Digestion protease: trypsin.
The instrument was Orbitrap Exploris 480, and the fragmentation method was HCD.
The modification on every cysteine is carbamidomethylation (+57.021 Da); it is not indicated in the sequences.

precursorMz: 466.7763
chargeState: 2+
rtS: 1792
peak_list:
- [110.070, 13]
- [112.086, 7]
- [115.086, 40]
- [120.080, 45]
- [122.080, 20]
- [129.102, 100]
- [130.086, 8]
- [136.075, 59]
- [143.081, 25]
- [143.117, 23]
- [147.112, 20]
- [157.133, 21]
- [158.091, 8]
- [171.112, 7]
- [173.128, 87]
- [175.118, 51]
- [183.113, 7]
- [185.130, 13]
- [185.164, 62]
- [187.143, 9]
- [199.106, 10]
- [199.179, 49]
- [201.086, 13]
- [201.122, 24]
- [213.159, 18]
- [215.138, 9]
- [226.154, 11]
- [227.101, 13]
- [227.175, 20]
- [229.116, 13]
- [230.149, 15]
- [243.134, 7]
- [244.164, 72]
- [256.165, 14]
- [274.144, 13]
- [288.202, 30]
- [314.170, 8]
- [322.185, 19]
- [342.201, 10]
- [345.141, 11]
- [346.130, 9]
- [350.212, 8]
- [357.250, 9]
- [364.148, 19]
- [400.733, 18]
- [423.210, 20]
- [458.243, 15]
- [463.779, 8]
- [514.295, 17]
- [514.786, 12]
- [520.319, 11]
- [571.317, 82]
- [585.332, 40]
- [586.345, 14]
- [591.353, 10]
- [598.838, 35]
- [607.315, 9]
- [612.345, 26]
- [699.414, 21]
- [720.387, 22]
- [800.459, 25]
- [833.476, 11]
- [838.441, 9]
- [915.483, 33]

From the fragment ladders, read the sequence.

Precursor at m/z 466.7763 and 2+, hence neutral mass 931.538 Da.

y series, C-terminal end first, starting from the mass of water plus a proton (19.018):
y1 147.112: +128.094 = K
y2 244.164: +97.052 = P
y3 357.250: +113.086 = L/I
y4 520.319: +163.069 = Y
y5 591.353: +71.034 = A
y6 720.387: +129.034 = E
y7 833.476: +113.089 = L/I
Final y -> MH+: 99.07 = V

Starting from a proton (1.007), the b series reads from the N-terminus:
b2 213.159: +212.152 = possibly L/I + V
b3 342.201: +129.042 = E

The matching sequence is VLEAYLPK, which has a calculated mass of 931.538 Da. Telling L from I takes more than these masses.

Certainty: 99%
Ion assignments:
129.102: y1-H2O
130.086: y1-NH3
136.075: immonium Y
147.112: y1
185.164: a2
213.159: b2
226.154: y2-H2O
244.164: y2
314.170: int(LEA)
342.201: b3
357.250: y3
364.148: int(EAY)
520.319: y4
591.353: y5
720.387: y6
833.476: y7
Probably co-isolated: AAILLDTKGPEIR (3+, m/z 466.27): b2 143.081, y1 175.118, b3 256.165, y2 288.202, y4 514.295, y5 571.317, y6 699.414, y7 800.459, y8 915.483